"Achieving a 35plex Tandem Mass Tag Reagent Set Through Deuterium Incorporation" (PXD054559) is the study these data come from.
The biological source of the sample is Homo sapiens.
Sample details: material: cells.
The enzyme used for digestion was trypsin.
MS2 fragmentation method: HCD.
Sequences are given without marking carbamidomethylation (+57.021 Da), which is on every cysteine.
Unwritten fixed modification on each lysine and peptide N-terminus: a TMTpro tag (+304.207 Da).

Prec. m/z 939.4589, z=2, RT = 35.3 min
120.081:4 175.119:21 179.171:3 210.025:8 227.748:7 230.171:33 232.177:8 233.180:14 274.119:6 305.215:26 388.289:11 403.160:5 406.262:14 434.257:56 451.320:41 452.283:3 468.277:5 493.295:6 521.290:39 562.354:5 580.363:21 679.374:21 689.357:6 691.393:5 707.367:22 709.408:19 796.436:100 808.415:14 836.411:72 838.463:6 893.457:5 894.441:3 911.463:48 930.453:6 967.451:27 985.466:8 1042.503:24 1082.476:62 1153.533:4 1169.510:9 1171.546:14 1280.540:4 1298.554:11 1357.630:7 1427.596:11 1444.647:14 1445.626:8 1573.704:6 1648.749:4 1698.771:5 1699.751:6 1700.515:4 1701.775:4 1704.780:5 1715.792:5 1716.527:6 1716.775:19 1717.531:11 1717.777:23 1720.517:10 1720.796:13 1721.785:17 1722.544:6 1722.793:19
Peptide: ESWEMN[Deamidated]SEEK, probability 99%
Modified residues: deamidation on N6 | Chemical formula: C68[13C]14H126N14[15N]4O29S | Cleavages seen: 9 of 9 | Observed mass: 1876.903 Da
Annotation: [(274.119, "SW internal"), (305.215, "tag ion"), (403.160, "SWE internal"), (406.262, "a1"), (434.257, "b1"), (451.320, "y1"), (493.295, "a2"), (521.290, "b2"), (562.354, "y2-H2O"), (580.363, "y2"), (679.374, "a3"), (689.357, "b3-H2O"), (691.393, "y3-H2O"), (707.367, "b3"), (709.408, "y3"), (796.436, "y4"), (808.415, "a4"), (836.411, "b4"), (893.457, "y5-H2O"), (894.441, "y5-NH3"), (911.463, "y5"), (930.453, "precursor-H2O 2+"), (967.451, "b5"), (1042.503, "y6"), (1082.476, "b6"), (1153.533, "y7-H2O"), (1169.510, "b7"), (1171.546, "y7"), (1280.540, "b8-H2O"), (1298.554, "b8"), (1357.630, "y8"), (1427.596, "b9"), (1444.647, "y9")]